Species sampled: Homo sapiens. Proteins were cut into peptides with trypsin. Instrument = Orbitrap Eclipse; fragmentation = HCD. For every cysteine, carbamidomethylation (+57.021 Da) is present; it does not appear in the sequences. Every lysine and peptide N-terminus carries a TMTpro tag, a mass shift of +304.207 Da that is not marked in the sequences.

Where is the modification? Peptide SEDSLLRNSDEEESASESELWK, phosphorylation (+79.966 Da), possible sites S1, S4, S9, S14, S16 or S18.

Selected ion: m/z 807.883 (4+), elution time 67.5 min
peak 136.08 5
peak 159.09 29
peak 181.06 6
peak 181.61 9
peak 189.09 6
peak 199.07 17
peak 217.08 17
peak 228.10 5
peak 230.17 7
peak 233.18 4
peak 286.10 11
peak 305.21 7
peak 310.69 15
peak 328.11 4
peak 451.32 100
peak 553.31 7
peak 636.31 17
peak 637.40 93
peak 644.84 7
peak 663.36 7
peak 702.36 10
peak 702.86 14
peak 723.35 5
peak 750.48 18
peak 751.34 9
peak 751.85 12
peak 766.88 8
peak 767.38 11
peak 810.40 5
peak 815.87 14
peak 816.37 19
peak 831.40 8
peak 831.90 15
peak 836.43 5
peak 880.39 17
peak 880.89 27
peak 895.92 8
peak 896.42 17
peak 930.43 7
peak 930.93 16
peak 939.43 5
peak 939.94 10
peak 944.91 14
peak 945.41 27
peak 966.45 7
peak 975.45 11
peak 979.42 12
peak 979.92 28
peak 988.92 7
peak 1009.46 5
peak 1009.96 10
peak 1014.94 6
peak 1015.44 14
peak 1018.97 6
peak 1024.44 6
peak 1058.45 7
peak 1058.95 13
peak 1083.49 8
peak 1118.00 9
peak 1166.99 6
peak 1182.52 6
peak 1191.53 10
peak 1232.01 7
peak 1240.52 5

The modification lies on S9, hence SEDSLLRNS[Phospho]DEEESASESELWK. The ion evidence from b7++ at 553.31, b4 at 723.35 and b5 at 836.43 matches a modified S9 and not a modification on S4. Putting the modification on S9 matches b11++ at 815.87, b12++ at 880.39 and b13++ at 944.91; putting it on S14 does not. There is a fit between b11++ at 815.87, b12++ at 880.39 and b13++ at 944.91 and S9, and none between b11++ at 815.87, b12++ at 880.39 and b13++ at 944.91 and S16.

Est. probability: 99%
Matched peaks: imm(W) at 159.09 | ES-CO internal at 189.09 | ES-H2O internal at 199.07 | ES internal at 217.08 | cleaved tag at 305.21 | y2-NH3++ at 310.69 | y1 at 451.32 | b7++ at 553.31 | b3 at 636.31 | y2 at 637.40 | b9-H3PO4++ at 644.84 | b10-H3PO4++ at 702.36 | b10-H3PO4++ M+1 at 702.86 | b4 at 723.35 | y3 at 750.48 | b10++ at 751.34 | b10++ M+1 at 751.85 | b11-H3PO4++ at 766.88 | b11-H3PO4++ M+1 at 767.38 | b11++ at 815.87 | b11++ M+1 at 816.37 | b12-H3PO4++ at 831.40 | b12-H3PO4++ M+1 at 831.90 | b5 at 836.43 | b12++ at 880.39 | b12++ M+1 at 880.89 | b13-H3PO4++ at 895.92 | b13-H3PO4++ M+1 at 896.42 | b14-H3PO4++ at 939.43 | b14-H3PO4++ M+1 at 939.94 | b13++ at 944.91 | b13++ M+1 at 945.41 | b14-H2O++ at 979.42 | b14-NH3++ at 979.92 | b15-H2O++ at 1014.94 | b15-NH3++ at 1015.44 | b16-H2O++ at 1058.45 | b16-NH3++ at 1058.95 | b18-NH3++ at 1166.99